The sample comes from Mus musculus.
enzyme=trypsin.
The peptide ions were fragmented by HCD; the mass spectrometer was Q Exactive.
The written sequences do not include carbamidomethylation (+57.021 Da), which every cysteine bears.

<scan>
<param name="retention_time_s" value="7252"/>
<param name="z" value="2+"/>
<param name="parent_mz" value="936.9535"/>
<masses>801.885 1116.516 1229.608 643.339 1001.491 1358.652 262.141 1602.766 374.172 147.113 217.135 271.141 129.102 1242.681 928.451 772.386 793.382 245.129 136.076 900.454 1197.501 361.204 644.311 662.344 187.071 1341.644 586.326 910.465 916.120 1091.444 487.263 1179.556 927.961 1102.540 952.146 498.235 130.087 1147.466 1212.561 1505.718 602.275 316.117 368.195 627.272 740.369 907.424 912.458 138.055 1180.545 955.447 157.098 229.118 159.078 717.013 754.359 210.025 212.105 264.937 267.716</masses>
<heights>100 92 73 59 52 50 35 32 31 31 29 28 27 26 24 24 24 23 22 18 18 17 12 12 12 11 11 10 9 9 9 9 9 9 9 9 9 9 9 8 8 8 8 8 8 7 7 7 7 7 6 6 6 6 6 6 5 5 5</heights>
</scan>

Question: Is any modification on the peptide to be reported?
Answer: Yes, as follows: deamidation on Q11.

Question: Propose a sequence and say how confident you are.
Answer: {"VGNPFELDTQQ[Deamidated]GPQVDK": "98%"}

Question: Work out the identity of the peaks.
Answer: 147.113 is y1+, 262.141 is y2+, 361.204 is y3+, 586.326 is y5+, 643.339 is y6+, 772.386 is y7+, 900.454 is y8+, 1001.491 is y9+, 1116.516 is y10+, 1229.608 is y11+, 1358.652 is y12+, 1505.718 is y13+, 1602.766 is y14+, 801.885 is y14++, 157.098 is b2+, 271.141 is b3+, 368.195 is b4+, 644.311 is b6+, 130.087 is y1-NH3+, 793.382 is y14-NH3++, 498.235 is b5-NH3+, 627.272 is b6-NH3+, 740.369 is b7-NH3+, 955.447 is b9-H2O+, 1212.561 is b11-H2O+, 129.102 is a2+, 927.961 is precursor-H2O++, 928.451 is precursor-NH3++, 159.078 is int(Q[Deamidated]G-CO), 187.071 is int(Q[Deamidated]G), 212.105 is int(NP), 217.135 is int(PF-CO), 229.118 is int(LD), 245.129 is int(PF), 374.172 is int(PFE)

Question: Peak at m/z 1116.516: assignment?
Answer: The peak at m/z 1116.516 comes from y10+, that is, the last 10 residues (DTQQGPQVDK), charge 1+.

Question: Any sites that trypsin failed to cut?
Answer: There are none.